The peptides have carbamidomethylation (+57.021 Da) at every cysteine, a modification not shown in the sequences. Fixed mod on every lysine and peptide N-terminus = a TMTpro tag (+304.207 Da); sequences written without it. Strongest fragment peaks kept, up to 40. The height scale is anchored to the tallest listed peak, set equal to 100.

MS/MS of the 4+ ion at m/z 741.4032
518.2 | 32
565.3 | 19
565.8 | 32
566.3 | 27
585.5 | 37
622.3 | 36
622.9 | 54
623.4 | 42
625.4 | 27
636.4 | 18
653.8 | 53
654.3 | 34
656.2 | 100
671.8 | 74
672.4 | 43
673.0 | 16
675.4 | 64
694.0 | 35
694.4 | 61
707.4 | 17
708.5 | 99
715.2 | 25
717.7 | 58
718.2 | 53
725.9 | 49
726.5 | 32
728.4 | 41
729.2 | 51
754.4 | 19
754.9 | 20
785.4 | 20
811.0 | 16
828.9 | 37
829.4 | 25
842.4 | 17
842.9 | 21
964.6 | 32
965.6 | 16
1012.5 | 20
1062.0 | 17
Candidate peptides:
1. TAADPEALGIVIGGSGN(+0.98)GEQIAANK: 0.75
Ion assignments: {"565.3": "y_2", "625.4": "y_9++", "636.4": "y_3", "707.4": "y_4", "725.9": "y_12++", "728.4": "b_12++", "754.9": "y_13++", "785.4": "b_14++", "811.0": "y_14++", "828.9": "b_15++"}

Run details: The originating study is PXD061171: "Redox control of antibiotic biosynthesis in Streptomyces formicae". organism=Streptomyces formicae. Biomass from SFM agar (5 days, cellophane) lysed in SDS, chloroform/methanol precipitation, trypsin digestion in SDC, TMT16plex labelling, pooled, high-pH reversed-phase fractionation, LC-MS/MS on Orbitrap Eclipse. Protease used: trypsin. The peptide ions were fragmented by CID; the mass spectrometer was Orbitrap Eclipse. MS2 resolution: low (0.5 m/z tolerance).